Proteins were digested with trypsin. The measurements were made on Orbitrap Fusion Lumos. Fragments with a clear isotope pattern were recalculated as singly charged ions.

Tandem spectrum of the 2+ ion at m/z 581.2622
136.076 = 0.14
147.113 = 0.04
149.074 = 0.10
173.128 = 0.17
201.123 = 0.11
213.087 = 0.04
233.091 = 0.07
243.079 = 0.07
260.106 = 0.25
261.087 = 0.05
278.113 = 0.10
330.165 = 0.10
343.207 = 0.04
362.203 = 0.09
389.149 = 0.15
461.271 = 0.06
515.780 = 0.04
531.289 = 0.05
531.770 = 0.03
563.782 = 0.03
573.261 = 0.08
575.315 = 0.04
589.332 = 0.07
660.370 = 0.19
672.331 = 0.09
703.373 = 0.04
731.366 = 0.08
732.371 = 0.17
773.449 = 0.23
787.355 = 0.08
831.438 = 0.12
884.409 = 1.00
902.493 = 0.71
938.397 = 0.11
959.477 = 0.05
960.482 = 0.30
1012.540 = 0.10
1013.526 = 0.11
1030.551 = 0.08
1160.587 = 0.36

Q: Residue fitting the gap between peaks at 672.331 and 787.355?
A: gap=115.024; residue=aspartate (D); residue mass=115.027

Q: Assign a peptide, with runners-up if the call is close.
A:
- YNPDVDN(deam)APR [firm]

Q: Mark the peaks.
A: 136.076 (imm(Y)); 260.106 (b2-18); 261.087 (b2-17); 278.113 (b2); 343.207 (y3); 573.261 (y5); 672.331 (y6); 787.355 (y7); 884.409 (y8)

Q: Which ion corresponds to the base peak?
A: The peak at m/z 884.409 is y8: the last 8 residues (PDVDNAPR), charge 1+.